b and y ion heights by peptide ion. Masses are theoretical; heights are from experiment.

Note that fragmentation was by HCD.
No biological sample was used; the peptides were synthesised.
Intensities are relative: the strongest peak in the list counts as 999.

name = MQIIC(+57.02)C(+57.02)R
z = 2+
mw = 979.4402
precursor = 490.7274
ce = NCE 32
(175.119 190) "y1"
(260.106 519) "b2"
(304.636 20) "y4^2+"
(335.150 50) "y2"
(373.190 90) "b3"
(495.180 290) "y3"
(608.264 579) "y4"
(721.348 999) "y5"
(849.407 160) "y6"

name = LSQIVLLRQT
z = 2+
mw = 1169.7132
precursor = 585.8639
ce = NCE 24
(120.066 20) "y1"
(201.123 100) "b2"
(248.124 170) "y2"
(329.182 559) "b3"
(365.235 10) "y6^2+"
(404.225 490) "y3"
(442.266 370) "b4"
(462.305 70) "b8^2+"
(485.806 230) "y8^2+"
(517.309 500) "y4"
(526.335 120) "b9^2+"
(529.322 70) "y9^2+"
(541.334 290) "b5"
(630.393 769) "y5"
(654.419 170) "b6"
(729.462 999) "y6"
(767.503 70) "b7"
(842.546 440) "y7"
(923.604 210) "b8"
(970.604 100) "y8"
(1051.662 20) "b9"
(1057.636 70) "y9"

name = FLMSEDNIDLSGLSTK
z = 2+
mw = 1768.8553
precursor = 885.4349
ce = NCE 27
(147.113 60) "y1"
(248.160 100) "y2"
(261.160 999) "b2"
(335.193 320) "y3"
(392.200 130) "b3"
(448.277 60) "y4"
(479.232 40) "b4"
(505.298 230) "y5"
(592.330 400) "y6"
(689.838 40) "y13^2+"
(705.414 280) "y7"
(723.302 40) "b6"
(755.359 250) "y14^2+"
(811.901 40) "y15^2+"
(820.441 809) "y8"
(837.345 40) "b7"
(933.525 240) "y9"
(1047.568 280) "y10"
(1065.456 60) "b9"
(1162.595 579) "y11"
(1178.540 40) "b10"
(1291.638 320) "y12"
(1378.670 949) "y13"
(1435.677 10) "b13"
(1509.710 629) "y14"

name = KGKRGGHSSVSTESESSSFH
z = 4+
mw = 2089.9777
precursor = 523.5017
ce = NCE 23
(156.077 170) "y1"
(239.108 20) "y4^2+"
(282.624 100) "y5^2+"
(303.145 80) "y2"
(347.146 40) "y6^2+"
(361.200 30) "b11^3+"
(390.177 120) "y3"
(390.662 240) "y7^2+"
(394.883 100) "b12^3+"
(404.730 20) "b8^2+"
(437.897 519) "b13^3+"
(448.246 40) "b9^2+"
(455.183 40) "y8^2+"
(466.908 290) "b14^3+"
(477.209 340) "y4"
(497.781 200) "b10^2+"
(509.922 400) "b15^3+"
(538.933 230) "b16^3+"
(541.297 260) "b11^2+"
(564.241 999) "y5"
(567.943 20) "b17^3+"
(591.821 380) "b12^2+"
(656.342 979) "b13^2+"
(693.284 250) "y6"
(699.858 220) "b14^2+"
(764.379 180) "b15^2+"
(780.316 480) "y7"
(807.895 20) "b16^2+"
(909.358 50) "y8"

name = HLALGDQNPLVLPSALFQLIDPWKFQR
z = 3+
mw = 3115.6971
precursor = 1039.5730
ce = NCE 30
(175.119 178) "y1"
(251.150 500) "b2"
(322.187 178) "b3"
(425.214 71) "b8^2+"
(431.240 214) "y6^2+"
(435.271 143) "b4"
(450.246 107) "y3"
(473.741 214) "b9^2+"
(530.283 178) "b10^2+"
(578.341 71) "y4"
(579.817 214) "b11^2+"
(607.320 143) "b6"
(636.359 107) "b12^2+"
(735.378 107) "b7"
(739.401 107) "y11^2+"
(849.421 464) "b8"
(861.473 999) "y6"
(923.504 250) "y15^2+"
(976.500 250) "y7"
(980.046 178) "y16^2+"
(1014.568 36) "b19^2+"
(1059.558 143) "b10"
(1089.584 250) "y8"
(1134.649 143) "y19^2+"
(1158.627 428) "b11"
(1202.668 178) "y9"
(1271.711 500) "b12"
(1330.727 143) "y10"
(1341.724 107) "y23^2+"
(1433.784 143) "y25^2+"
(1477.795 143) "y11"
(1846.001 71) "y15"

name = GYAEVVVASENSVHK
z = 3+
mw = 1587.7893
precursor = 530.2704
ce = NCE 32
(147.113 166) "y1"
(221.092 777) "b2"
(284.172 333) "y2"
(292.129 250) "b3"
(383.240 55) "y3"
(400.698 83) "y7^2+"
(421.172 55) "b4"
(436.217 166) "y8^2+"
(470.272 111) "y4"
(485.751 222) "y9^2+"
(520.240 55) "b5"
(535.285 194) "y10^2+"
(584.315 139) "y5"
(584.820 111) "y11^2+"
(619.309 55) "b6"
(649.341 55) "y12^2+"
(684.859 111) "y13^2+"
(713.358 166) "y6"
(800.390 555) "y7"
(871.427 999) "y8"
(970.495 638) "y9"
(1069.564 194) "y10"
(1168.632 28) "y11"

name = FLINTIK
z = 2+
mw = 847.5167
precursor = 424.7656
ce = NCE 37
(147.113 699) "y1"
(260.197 599) "y2"
(261.160 314) "b2"
(361.245 571) "y3"
(475.287 699) "y4"
(588.372 999) "y5"
(701.456 271) "y6"

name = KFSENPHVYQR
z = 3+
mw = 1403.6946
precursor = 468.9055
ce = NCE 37
(175.119 300) "y1"
(276.171 20) "b2"
(303.178 90) "y2"
(351.688 480) "y5^2+"
(400.214 470) "y6^2+"
(420.704 10) "b7^2+"
(457.236 40) "y7^2+"
(466.241 689) "y3"
(492.245 10) "b4"
(521.757 40) "y8^2+"
(565.309 999) "y4"
(606.288 40) "b5"
(638.807 40) "y10^2+"
(702.368 380) "y5"
(799.421 899) "y6"
(913.464 160) "y7"
(1042.506 60) "y8"
(1129.538 50) "y9"

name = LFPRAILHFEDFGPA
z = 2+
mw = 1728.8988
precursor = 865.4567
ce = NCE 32
(187.108 609) "y2"
(244.129 210) "y3"
(261.160 60) "b2"
(391.198 40) "y4"
(474.793 390) "b8^2+"
(514.314 50) "b4"
(548.327 130) "b9^2+"
(612.848 260) "b10^2+"
(670.362 999) "b11^2+"
(698.435 110) "b6"
(735.380 70) "y13^2+"
(743.896 150) "b12^2+"
(772.406 300) "b13^2+"
(811.519 310) "b7"
(820.933 70) "b14^2+"
(919.394 100) "y8"
(948.578 320) "b8"
(1095.646 80) "b9"
(1224.689 110) "b10"
(1339.716 170) "b11"
(1469.754 60) "y13"
(1543.806 100) "b13"